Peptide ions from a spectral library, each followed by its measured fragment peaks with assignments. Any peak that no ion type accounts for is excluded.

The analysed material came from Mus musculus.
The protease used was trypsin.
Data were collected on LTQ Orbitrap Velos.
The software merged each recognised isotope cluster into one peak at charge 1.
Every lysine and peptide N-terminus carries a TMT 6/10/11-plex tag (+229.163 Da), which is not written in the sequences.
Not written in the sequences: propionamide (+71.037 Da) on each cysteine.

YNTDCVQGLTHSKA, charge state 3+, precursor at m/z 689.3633
2066.077;100 <precursor>,
1673.839;2 <y13>,
1395.698;2 <b10>,
1294.613;2 <b9>,
1181.551;3 <b8>,
1124.532;2 <b7>,
1070.611;2 <y8>,
996.465;5 <b6>,
942.563;3 <y7>,
897.398;5 <b5>,
772.453;11 <y5>,
723.353;9 <b4>,
671.404;8 <y4>,
535.808;2 <y8(2+)>,
527.298;2 <y8-NH3(2+)>,
507.284;1 <b2>,
471.782;3 <y7(2+)>,
443.269;1 <y6(2+)>,
393.237;2 <b1>,
336.206;9 <y4(2+)>,
230.171;5 <intact tag>,
136.076;2 <Y immonium>
Probability correct: 0.99